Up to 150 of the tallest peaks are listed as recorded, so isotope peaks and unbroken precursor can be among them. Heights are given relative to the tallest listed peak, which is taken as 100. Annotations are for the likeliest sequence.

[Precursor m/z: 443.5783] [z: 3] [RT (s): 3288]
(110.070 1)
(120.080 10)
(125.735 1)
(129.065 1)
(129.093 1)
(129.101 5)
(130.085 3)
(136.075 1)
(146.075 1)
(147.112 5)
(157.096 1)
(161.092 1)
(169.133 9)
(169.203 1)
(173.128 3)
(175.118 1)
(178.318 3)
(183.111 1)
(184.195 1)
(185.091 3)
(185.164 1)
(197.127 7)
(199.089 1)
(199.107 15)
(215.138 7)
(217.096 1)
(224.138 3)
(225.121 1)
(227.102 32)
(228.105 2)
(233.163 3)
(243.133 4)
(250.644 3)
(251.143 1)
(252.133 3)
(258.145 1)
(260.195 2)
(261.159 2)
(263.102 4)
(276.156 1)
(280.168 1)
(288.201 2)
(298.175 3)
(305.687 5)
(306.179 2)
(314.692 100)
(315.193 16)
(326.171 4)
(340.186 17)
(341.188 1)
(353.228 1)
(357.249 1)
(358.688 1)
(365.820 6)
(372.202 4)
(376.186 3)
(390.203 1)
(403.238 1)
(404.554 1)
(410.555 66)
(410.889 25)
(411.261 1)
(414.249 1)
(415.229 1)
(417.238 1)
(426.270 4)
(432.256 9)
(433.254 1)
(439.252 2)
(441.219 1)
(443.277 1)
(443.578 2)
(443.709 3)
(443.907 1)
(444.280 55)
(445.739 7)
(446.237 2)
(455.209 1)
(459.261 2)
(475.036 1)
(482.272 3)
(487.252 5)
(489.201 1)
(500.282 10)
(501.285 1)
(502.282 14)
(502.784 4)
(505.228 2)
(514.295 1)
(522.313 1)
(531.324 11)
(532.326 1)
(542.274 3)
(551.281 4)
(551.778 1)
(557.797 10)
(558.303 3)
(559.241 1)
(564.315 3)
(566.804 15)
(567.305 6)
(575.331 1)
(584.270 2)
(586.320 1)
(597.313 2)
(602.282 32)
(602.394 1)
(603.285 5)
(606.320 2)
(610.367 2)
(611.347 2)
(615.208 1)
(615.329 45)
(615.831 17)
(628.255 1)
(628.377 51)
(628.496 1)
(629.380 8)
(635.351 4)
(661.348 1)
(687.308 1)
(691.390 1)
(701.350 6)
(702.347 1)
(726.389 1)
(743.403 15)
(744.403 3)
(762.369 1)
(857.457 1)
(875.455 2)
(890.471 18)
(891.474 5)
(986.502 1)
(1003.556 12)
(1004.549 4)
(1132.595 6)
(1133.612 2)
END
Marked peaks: immonium F at 120.080, y1-H2O at 129.101, y1-NH3 at 130.085, y1 at 147.112, a2 at 169.133, b2 at 197.127, internal-PE-CO at 199.107, internal-EL-CO at 215.138, internal-EL-H2O at 225.121, internal-PE at 227.102, internal-PE M+1 at 228.105, internal-LF-CO at 233.163, internal-EL at 243.133, y2-H2O at 258.145, internal-LF at 261.159, internal-FD at 263.102, y2 at 276.156, a3 at 298.175, y5-H2O^2+ at 305.687, y5-NH3^2+ at 306.179, y5^2+ at 314.692, y5^2+ M+1 at 315.193, b3 at 326.171, internal-PEL at 340.186, internal-PEL M+1 at 341.188, internal-PVR at 353.228, y6^2+ at 372.202, internal-LFD at 376.186, internal-ELF at 390.203, y10^3+ at 410.555, y10^3+ M+1 at 410.889, a4 at 411.261, y3-H2O at 414.249, y3-NH3 at 415.229, y3 at 432.256, b4 at 439.252, precursor^3+ at 443.578, y7^2+ at 445.739, y7^2+ M+1 at 446.237, internal-PVRE at 482.272, internal-PELF at 487.252, y8^2+ at 502.282, y8^2+ M+1 at 502.784, internal-ELFD at 505.228, y4-NH3 at 514.295, y4 at 531.324, y4 M+1 at 532.326, y9-H2O^2+ at 557.797, y9-H2O^2+ M+1 at 558.303, y9^2+ at 566.804, y9^2+ M+1 at 567.305, b5 at 586.320, internal-PELFD at 602.282, internal-PELFD M+1 at 603.285, y10-H2O^2+ at 606.320, y5-H2O at 610.367, y5-NH3 at 611.347, y10^2+ at 615.329, y10^2+ M+1 at 615.831, y5 at 628.377, y5 M+1 at 629.380, b6 at 701.350, y6 at 743.403, y6 M+1 at 744.403, y7 at 890.471, y7 M+1 at 891.474, y8 at 1003.556, y9 at 1132.595
Top hit: VPELFDPVREK
Confidence: 99%
Modified residues: none | Chemical formula: C61H97N15O18 | Theoretical neutral mass: 1327.7136 Da | Intensity explained: 80% | Cleavages seen: 10 of 10 | Precursor neutral mass: 1327.713 Da | Residues the ladder does not order: none

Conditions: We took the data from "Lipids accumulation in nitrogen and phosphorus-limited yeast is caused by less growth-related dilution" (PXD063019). Organisms in this study: Yarrowia lipolytica and Rhodotorula toruloides. Recorded for this sample: strain: IFO0880; material: cells; method: label-free data-dependent acquisition, Orbitrap Fusion Lumos. The protease used was trypsin. Fragmentation method: HCD.